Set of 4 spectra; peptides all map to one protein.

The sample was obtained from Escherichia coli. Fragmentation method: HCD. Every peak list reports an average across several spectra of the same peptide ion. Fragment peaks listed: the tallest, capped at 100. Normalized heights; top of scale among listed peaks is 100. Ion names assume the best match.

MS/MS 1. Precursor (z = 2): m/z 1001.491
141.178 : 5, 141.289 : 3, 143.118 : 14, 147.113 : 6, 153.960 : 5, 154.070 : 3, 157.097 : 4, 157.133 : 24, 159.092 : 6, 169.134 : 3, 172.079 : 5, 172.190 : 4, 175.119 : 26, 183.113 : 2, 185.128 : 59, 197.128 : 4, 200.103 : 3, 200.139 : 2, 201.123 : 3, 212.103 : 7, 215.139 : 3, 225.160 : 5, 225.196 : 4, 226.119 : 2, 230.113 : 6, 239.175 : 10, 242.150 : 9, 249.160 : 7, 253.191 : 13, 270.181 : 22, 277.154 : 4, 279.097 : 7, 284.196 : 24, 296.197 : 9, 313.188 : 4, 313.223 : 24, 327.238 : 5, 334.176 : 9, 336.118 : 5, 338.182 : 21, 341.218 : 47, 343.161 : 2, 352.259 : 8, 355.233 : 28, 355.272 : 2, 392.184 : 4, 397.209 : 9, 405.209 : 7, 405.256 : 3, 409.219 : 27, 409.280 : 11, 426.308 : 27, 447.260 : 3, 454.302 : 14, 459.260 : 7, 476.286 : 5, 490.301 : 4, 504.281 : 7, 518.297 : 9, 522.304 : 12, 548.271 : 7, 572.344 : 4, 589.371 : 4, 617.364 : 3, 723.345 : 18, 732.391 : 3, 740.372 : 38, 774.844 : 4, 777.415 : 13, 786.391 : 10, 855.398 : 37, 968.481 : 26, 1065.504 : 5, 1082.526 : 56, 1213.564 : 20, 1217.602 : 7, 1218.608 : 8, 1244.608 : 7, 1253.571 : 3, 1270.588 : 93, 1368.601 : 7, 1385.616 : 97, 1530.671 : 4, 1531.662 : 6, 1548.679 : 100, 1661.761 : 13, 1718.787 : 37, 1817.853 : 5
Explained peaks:
175.12	y1+
338.18	y2+
409.22	y3+
522.30	y4+
740.37	y5+
855.40	y6+
968.48	y7+
1082.53	y8+
1213.56	y9+
1270.59	y10+
1385.62	y11+
1548.68	y12+
774.84	y12++
1661.76	y13+
1718.79	y14+
1817.85	y15+
185.13	b2+
284.20	b3+
341.22	b4+
454.30	b5+
617.36	b6+
732.39	b7+
723.35	y5-NH3+
1065.50	y8-NH3+
1253.57	y10-NH3+
1530.67	y12-H2O+
1531.66	y12-NH3+
1244.61	b12-H2O+
157.13	a2+
313.22	a4+
426.31	a5+
589.37	a6+
157.10	internal VG
249.16	internal LY-CO
270.18	internal VGL
277.15	internal LY
279.10	internal YD
334.18	internal GLY
336.12	internal YDG
343.16	internal NLD
392.18	internal LYD
159.09	W immonium
What it could be:
#1 LAVGLYDGMNLDW[Dioxidation]LAYR | 0.99

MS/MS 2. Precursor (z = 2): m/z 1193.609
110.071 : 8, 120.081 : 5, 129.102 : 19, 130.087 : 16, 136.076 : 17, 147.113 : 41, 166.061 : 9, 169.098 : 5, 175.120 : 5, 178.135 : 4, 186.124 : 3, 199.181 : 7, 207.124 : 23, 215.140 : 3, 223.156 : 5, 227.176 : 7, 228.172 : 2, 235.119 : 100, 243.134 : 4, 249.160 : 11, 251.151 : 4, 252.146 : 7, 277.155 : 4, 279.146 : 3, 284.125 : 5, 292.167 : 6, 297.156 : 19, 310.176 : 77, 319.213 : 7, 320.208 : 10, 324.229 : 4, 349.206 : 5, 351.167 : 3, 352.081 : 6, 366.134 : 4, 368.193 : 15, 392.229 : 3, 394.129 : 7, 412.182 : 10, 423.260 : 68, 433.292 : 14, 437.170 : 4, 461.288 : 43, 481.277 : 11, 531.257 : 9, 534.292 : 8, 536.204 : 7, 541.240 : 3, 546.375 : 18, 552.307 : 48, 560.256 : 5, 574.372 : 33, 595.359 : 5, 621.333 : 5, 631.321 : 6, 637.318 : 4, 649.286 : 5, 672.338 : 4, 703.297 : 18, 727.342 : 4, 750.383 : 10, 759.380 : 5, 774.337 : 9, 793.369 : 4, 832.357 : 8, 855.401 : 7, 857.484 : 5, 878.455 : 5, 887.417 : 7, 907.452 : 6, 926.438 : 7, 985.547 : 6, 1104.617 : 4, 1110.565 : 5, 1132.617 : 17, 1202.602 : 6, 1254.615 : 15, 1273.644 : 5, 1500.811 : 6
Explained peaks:
147.11	y1+
310.18	y2+
423.26	y3+
552.31	y4+
703.30	y5+
774.34	y6+
887.42	y7+
1254.62	y11+
227.18	b2+
324.23	b3+
461.29	b4+
574.37	b5+
857.48	b8+
985.55	b9+
1132.62	b10+
129.10	y1-H2O+
130.09	y1-NH3+
292.17	y2-H2O+
534.29	y4-H2O+
199.18	a2+
433.29	a4+
546.38	a5+
1104.62	a10+
169.10	internal PA
207.12	internal PH-CO
215.14	internal EL-CO
223.16	internal HI-CO
235.12	internal PH
243.13	internal EL
249.16	internal LY-CO
251.15	internal HI
277.16	internal LY
284.13	internal PAD
297.16	internal PAQ
352.08	internal AC[Trioxidation]E
368.19	internal PAQA
394.13	internal C[Trioxidation]EL
412.18	internal PADQ
481.28	internal PAQAL
631.32	internal PHIPAD
110.07	H immonium
120.08	F immonium
136.08	Y immonium
What it could be:
#1 LLPHIPADQFPAQALAC[Trioxidation]ELYK | 0.99

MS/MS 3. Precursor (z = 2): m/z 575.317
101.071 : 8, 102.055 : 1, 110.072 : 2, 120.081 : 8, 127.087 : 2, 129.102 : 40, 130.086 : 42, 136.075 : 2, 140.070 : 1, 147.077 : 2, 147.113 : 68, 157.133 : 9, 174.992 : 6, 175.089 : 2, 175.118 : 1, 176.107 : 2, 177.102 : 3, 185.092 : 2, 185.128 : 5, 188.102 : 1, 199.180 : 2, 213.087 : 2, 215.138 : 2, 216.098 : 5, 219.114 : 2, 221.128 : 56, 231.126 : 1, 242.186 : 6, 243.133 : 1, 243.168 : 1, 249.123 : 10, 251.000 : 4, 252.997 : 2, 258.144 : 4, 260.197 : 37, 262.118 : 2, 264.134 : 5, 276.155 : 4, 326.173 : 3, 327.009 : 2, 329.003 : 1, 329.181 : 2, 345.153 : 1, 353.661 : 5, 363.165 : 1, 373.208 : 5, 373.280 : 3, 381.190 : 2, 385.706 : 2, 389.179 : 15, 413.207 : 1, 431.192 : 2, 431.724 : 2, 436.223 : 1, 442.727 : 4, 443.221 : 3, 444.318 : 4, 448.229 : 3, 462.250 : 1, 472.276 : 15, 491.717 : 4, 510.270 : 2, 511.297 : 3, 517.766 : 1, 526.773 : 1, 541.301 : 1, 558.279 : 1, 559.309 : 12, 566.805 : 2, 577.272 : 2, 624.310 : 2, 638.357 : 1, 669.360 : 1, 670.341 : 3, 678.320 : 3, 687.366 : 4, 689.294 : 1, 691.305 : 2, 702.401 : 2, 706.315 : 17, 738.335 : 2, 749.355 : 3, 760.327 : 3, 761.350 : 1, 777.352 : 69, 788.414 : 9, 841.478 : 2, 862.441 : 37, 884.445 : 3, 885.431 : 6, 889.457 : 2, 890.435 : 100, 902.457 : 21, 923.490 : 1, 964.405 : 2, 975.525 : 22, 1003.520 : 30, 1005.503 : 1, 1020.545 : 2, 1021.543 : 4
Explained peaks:
147.11	y1+
260.20	y2+
373.28	y3+
444.32	y4+
702.40	y6+
448.23	b3+
577.27	b4+
706.32	b5+
353.66	b5++
777.35	b6+
389.18	b6++
890.44	b7+
1003.52	b8+
129.10	y1-H2O+
130.09	y1-NH3+
242.19	y2-H2O+
243.17	y2-NH3+
841.48	y7-NH3+
689.29	b5-NH3+
760.33	b6-NH3+
264.13	a2+
678.32	a5+
749.36	a6+
862.44	a7+
975.53	a8+
566.81	precursor-NH3++
157.13	internal AI-CO
185.13	internal AI
102.06	E immonium
136.08	Y immonium
What it could be:
#1 AY[Carbamidomethyl]REEAIIK | 0.99

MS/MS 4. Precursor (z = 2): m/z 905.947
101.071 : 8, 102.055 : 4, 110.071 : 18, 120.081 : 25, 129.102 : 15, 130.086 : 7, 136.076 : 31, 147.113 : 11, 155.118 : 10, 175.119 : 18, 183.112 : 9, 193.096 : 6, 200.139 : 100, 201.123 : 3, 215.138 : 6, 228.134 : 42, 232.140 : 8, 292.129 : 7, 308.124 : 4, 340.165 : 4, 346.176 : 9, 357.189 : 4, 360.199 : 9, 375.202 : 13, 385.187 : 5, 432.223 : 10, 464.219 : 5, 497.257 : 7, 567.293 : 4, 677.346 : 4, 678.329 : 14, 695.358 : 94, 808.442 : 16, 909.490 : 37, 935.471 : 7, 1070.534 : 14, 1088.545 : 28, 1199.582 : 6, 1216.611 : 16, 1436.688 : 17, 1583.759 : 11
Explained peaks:
175.12	y1+
232.14	y2+
360.20	y3+
497.26	y4+
695.36	y6+
808.44	y7+
909.49	y8+
1088.55	y9+
1216.61	y10+
1436.69	y12+
1583.76	y13+
228.13	b2+
375.20	b3+
432.22	b4+
677.35	y6-H2O+
678.33	y6-NH3+
1070.53	y9-H2O+
1199.58	y10-NH3+
357.19	b3-H2O+
200.14	a2+
215.14	internal TI
292.13	internal YQ
308.12	internal QY[Oxidation]
464.22	internal PTHQ
101.07	Q immonium
110.07	H immonium
120.08	F immonium
136.08	Y immonium
What it could be:
#1 NIFGYQY[Oxidation]TIPTHQGR | 0.99

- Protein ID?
  Tryptophanase (tnaA, P0A853).

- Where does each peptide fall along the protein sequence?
  AYREEAIIK (25-33), NIFGYQYTIPTHQGR (89-103), LAVGLYDGMNLDWLAYR (318-334), LLPHIPADQFPAQALACELYK (367-387).

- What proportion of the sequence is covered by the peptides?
  Coverage by residue: 62 of 471 (13%).